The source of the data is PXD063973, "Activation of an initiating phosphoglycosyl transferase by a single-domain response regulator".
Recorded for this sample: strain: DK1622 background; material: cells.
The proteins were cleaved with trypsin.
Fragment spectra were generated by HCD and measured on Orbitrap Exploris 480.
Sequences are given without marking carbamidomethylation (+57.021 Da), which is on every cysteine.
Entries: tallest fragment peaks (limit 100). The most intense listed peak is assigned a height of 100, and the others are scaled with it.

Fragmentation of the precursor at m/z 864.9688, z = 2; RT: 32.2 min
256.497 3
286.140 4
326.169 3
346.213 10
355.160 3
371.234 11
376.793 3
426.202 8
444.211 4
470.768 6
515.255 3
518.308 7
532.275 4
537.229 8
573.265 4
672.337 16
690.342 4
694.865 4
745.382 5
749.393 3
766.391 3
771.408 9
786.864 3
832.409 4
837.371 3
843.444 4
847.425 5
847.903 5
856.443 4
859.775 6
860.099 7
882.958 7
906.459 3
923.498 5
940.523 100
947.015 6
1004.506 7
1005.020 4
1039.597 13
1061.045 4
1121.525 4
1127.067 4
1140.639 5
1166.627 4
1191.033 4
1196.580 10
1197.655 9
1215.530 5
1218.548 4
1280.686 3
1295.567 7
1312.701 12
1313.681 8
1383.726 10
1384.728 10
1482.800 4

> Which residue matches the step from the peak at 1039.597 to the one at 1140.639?
The difference is 101.042, which corresponds to threonine (T), residue mass 101.048.

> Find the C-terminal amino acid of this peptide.
Arginine (R)

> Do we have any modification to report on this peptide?
No, there is none to report.

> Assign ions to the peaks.
internal-VAD (286.14), internal-PEV (326.17), b3 (346.21), y3 (371.23), y8^2 (470.77), y4 (518.31), b5 (532.28), b7-H2O (672.34), b7 (690.34), b8-H2O (771.41), parent-NH3^2 (856.44), y8-NH3 (923.50), y8 (940.52), y9 (1039.60), y10 (1140.64), y11 (1197.66), y12 (1312.70), y13 (1383.73), y13 isotope (1384.73), y14 (1482.80)

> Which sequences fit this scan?
1. VFVADGTVPPEVFPVR [near certain, 99%]

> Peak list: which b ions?
b3, b5 and b7.

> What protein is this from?
Polyketide synthase type I (MXAN_4301, Q1D4E7), residues 557 to 572.